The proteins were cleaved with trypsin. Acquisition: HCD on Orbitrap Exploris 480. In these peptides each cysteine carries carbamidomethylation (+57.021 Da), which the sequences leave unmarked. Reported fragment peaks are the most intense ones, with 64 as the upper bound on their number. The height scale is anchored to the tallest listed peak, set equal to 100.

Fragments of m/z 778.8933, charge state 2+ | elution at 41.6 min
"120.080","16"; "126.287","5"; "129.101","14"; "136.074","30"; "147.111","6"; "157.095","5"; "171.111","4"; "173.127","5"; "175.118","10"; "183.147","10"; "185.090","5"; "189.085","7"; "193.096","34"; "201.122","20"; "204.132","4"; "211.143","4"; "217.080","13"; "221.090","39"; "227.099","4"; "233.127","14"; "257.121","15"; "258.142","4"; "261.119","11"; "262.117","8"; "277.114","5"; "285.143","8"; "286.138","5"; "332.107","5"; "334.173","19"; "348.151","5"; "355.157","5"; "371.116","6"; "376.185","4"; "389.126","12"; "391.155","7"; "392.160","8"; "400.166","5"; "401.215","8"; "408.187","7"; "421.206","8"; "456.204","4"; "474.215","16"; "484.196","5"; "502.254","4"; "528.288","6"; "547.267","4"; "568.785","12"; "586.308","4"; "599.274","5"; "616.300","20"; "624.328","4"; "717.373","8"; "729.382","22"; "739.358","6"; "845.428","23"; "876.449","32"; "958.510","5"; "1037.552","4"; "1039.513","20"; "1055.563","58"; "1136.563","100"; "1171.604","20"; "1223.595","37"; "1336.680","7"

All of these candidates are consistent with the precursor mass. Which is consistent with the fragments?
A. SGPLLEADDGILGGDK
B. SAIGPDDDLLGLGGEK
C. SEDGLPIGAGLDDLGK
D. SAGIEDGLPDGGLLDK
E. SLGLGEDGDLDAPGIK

Selected: C, SEDGLPIGAGLDDLGK. Matching b and y ions: 2 for A, 1 for B, 11 for C, 2 for D and 3 for E.

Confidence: 99%
Peak assignments: 1055.563: y11, 845.428: y9, 129.101: y1-H2O, 217.080: b2, 389.126: b4, 717.373: y7, 189.085: a2, 528.288: y11²⁺, 371.116: b4-H2O, 147.111: y1, 958.510: y10, 286.138: internal-DGL, 484.196: b5-H2O, 332.107: b3, 1037.552: y11-H2O, 204.132: y2, 547.267: y5